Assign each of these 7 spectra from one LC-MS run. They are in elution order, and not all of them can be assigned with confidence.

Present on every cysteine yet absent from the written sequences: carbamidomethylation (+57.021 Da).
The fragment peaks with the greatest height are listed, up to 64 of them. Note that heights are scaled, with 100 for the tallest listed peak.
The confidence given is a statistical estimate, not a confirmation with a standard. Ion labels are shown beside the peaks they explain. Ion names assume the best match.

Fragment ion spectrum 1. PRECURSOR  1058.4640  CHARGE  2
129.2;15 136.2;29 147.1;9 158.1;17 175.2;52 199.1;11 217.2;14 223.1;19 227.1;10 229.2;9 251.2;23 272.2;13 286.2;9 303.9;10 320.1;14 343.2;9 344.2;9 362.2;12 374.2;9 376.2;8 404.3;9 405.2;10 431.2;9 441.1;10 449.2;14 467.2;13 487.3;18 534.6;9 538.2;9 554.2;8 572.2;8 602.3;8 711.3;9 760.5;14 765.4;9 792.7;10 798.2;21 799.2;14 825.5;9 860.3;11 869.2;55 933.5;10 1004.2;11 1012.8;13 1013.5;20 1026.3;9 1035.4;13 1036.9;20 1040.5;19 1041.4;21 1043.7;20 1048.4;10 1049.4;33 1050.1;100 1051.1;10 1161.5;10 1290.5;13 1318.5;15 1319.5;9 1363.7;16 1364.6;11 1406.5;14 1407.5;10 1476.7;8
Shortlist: none found
Neutral mass: 2114.913 Da

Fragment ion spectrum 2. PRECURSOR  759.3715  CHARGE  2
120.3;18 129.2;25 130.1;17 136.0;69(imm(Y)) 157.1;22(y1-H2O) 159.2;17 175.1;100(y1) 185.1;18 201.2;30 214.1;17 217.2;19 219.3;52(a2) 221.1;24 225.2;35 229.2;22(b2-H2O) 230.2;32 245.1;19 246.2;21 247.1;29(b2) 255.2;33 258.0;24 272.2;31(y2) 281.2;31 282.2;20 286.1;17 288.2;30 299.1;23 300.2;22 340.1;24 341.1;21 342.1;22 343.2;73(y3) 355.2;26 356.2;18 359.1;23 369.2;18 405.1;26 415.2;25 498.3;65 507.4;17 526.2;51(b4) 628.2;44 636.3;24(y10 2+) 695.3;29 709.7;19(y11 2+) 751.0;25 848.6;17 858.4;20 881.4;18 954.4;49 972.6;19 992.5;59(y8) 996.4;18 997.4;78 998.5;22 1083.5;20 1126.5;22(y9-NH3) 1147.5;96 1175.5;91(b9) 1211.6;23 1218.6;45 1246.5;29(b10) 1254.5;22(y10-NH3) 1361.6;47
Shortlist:
#1 VFQEPLFYEAPR, carrying a sodium ion in place of a proton (+21.982 Da) at an undetermined site (90%)
Neutral mass: 1516.728 Da

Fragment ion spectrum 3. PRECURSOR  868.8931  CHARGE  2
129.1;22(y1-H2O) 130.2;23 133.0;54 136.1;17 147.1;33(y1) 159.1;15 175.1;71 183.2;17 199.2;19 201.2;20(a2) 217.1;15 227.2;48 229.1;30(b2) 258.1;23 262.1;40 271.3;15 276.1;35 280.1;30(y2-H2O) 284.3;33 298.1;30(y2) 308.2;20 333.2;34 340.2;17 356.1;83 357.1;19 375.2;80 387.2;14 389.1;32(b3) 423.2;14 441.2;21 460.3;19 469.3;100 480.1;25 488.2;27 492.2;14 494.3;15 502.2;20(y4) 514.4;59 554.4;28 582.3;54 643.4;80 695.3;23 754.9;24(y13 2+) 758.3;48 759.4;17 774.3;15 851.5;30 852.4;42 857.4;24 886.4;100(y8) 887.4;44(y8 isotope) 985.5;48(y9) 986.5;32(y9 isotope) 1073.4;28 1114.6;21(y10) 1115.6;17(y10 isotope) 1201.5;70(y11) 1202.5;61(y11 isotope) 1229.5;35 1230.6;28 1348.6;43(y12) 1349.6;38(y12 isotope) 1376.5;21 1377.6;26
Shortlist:
#1 IDCFSEVPTSVFGEK with a sodium ion in place of a proton (+21.982 Da); the site is not settled (90%)
Neutral mass: 1735.772 Da

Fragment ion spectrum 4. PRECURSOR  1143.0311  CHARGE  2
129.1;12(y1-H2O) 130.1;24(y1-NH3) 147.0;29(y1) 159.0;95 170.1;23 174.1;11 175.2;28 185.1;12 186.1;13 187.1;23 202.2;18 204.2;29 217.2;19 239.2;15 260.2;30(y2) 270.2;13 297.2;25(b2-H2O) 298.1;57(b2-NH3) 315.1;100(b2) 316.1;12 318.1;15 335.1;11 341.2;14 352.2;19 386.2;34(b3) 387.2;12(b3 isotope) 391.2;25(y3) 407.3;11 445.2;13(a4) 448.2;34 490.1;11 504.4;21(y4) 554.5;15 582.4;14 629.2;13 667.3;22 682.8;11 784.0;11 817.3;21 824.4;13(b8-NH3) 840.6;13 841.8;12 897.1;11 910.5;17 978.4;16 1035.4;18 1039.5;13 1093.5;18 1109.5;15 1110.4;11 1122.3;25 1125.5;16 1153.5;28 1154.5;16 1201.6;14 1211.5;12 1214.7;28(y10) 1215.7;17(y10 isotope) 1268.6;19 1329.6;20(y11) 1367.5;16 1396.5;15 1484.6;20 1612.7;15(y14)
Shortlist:
#1 WQASSLPADDLCTENAIMLK and a sodium ion in place of a proton (+21.982 Da), position not fixed by the fragments (90%)
Neutral mass: 2284.048 Da

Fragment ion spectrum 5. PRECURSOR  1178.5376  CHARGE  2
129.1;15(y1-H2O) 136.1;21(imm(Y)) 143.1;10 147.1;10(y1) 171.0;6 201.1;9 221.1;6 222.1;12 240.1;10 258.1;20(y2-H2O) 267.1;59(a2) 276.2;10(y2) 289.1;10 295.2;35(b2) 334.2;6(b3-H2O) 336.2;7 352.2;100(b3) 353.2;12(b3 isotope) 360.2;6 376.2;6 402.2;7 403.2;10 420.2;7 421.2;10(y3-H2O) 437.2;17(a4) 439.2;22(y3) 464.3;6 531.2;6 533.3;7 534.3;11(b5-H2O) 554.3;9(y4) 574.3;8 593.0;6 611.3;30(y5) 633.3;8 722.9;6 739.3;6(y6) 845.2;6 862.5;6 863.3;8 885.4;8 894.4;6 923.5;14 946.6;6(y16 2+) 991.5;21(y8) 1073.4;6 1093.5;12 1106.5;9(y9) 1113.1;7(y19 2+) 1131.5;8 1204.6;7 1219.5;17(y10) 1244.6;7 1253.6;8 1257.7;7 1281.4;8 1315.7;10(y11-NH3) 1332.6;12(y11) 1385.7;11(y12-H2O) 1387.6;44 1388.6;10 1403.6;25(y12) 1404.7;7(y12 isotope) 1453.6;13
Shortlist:
#1 MYGISLCQAILDETKGDYEK with a sodium ion in place of a proton (+21.982 Da) (unlocalised) (90%)
Neutral mass: 2355.061 Da

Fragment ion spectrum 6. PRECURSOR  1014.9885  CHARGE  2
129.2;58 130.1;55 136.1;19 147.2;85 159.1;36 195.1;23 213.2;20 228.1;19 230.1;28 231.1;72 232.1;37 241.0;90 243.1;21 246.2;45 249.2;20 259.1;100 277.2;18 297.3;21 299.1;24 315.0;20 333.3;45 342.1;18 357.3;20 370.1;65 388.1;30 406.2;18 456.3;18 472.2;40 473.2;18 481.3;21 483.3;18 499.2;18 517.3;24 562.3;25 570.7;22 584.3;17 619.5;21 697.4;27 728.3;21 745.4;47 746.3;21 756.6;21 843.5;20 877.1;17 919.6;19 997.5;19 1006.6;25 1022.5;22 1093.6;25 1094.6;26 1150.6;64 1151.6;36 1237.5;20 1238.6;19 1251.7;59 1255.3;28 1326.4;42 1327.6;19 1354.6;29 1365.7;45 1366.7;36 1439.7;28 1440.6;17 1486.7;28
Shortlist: none found
Neutral mass: 2027.962 Da

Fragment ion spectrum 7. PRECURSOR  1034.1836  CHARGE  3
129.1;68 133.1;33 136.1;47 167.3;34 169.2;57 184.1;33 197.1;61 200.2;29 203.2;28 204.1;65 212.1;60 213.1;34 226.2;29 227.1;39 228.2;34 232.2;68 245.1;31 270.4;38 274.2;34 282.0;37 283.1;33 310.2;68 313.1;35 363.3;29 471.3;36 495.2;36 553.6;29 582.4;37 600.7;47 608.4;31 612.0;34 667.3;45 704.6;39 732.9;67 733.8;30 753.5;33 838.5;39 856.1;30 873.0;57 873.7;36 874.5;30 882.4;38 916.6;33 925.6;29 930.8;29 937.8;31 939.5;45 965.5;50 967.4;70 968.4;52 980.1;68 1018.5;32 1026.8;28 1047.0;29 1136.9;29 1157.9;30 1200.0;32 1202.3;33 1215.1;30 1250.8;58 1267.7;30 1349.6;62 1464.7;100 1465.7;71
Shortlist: no confident match
Neutral mass: 3099.529 Da

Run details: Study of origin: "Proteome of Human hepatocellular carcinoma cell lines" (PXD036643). Organism of origin: Homo sapiens. The sample was digested using trypsin. Instrument: Q Exactive HF; fragmentation: HCD. Fragment m/z values are accurate only to about 0.5.